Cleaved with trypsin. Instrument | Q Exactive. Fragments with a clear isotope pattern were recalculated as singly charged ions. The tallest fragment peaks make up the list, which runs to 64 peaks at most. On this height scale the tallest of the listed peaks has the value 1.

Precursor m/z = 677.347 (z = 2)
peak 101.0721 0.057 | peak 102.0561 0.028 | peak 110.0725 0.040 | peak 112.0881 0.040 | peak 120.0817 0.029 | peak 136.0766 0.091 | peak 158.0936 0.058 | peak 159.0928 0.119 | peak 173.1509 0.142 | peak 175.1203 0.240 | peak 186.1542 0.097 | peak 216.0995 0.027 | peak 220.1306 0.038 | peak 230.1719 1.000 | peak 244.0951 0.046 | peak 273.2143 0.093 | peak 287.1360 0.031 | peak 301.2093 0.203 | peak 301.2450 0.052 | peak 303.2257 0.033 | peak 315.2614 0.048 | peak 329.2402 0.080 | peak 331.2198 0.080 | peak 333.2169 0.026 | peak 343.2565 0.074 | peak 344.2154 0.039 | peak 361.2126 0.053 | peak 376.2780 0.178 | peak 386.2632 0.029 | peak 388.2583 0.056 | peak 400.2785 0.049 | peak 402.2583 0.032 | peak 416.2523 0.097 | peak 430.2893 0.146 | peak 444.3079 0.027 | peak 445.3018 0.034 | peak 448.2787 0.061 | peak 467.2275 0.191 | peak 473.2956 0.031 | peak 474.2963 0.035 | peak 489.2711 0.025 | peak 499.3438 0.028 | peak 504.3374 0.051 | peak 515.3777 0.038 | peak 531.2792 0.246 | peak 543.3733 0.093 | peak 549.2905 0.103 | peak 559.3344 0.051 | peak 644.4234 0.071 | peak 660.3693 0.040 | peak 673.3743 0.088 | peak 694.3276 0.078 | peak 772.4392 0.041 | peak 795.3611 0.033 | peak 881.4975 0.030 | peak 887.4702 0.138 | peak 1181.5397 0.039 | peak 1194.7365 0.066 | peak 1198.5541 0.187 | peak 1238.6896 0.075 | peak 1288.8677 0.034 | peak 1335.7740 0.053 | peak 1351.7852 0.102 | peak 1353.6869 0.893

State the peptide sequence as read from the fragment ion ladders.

The precursor has m/z 677.347 and charge 2+, which gives a neutral mass of 1352.679 Da.

y series, C-terminal end first, starting from the mass of water plus a proton (19.018):
y1 175.1203: +156.1025 = R
y3 467.2275: +292.1072 = a gap consistent with E + Y
y? 795.3611: +328.1336 = a gap that this step does not resolve
Going from the last y ion to the whole peptide (MH+): 558.33 = a gap that this step does not resolve

b series from the N-terminal end, starting value H+ (1.007):
b1 331.2198: +330.2125 = T with the terminal +229.16
b2 430.2893: +99.0695 = V
b3 559.3344: +129.0451 = E
b4 673.3743: +114.0399 = N
b5 772.4392: +99.0649 = V
b6 887.4702: +115.0310 = D
The last b ion falls 448.21 short of MH+ minus water, which corresponds to a gap that this step does not resolve

Together the steps give [TMT6plex]-TVENVD[gap 292.1072]R, with each open stretch written as its mass.

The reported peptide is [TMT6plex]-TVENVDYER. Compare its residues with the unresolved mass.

The gap of 292.1072 is YE, calculated 292.106.
Calculated mass 1352.677 Da; observed 1352.679 Da.

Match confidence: 99%
Peaks accounted for:
230.1719	intact tag
1353.6869	precursor
175.1203	y(1)
467.2275	y(3)
430.2893	b(2)
887.4702	b(6)
136.0766	immonium Y
673.3743	b(4)
331.2198	b(1)
158.0936	y(1)-17
559.3344	b(3)
772.4392	b(5)
112.0881	immonium R-17
795.3611	y(6)
303.2257	a(1)
287.1360	y(2)-17
102.0561	immonium E